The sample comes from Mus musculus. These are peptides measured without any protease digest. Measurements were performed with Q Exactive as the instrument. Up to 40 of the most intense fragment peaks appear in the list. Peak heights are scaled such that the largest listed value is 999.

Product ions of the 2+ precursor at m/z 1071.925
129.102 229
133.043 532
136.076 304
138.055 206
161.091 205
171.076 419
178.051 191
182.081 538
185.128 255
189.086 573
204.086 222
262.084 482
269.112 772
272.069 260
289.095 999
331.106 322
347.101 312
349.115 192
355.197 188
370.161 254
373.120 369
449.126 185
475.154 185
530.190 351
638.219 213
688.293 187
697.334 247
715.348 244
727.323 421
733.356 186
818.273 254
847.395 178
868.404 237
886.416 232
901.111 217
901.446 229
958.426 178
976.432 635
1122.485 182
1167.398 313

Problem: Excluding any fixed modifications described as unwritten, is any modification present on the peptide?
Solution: Yes: carbamidomethylation on C5, carbamidomethylation on C13 and carbamidomethylation on C15.

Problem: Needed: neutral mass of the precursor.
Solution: A neutral mass of 2141.835 Da follows from (m/z − 1.00728) × 2.

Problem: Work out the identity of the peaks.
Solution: y1 182.081, y2 269.112, y3 370.161, y4 530.190, y6 818.273, y9 1167.398, b2 185.128, b7 733.356, b8 847.395, b9 976.432, b4-H2O 355.197, b7-H2O 715.348, b9-H2O 958.426, b10-NH3 1122.485, int(TSC[Carbamidomethyl]-H2O) 331.106, int(GEC[Carbamidomethyl]) 347.101, int(TSC[Carbamidomethyl]) 349.115, int(C[Carbamidomethyl]QC[Carbamidomethyl]) 449.126, imm. C(cam) 133.043, imm. Y 136.076

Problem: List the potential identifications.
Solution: LATSC[Carbamidomethyl]SLNEYGEC[Carbamidomethyl]QC[Carbamidomethyl]TSY (99%)

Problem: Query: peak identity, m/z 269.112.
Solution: What appears at m/z 269.112 is y2, namely the last 2 residues (SY), charge 1+.

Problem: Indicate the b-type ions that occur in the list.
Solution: b2, b7, b8 and b9.

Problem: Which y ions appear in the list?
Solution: y1, y2, y3, y4, y6 and y9.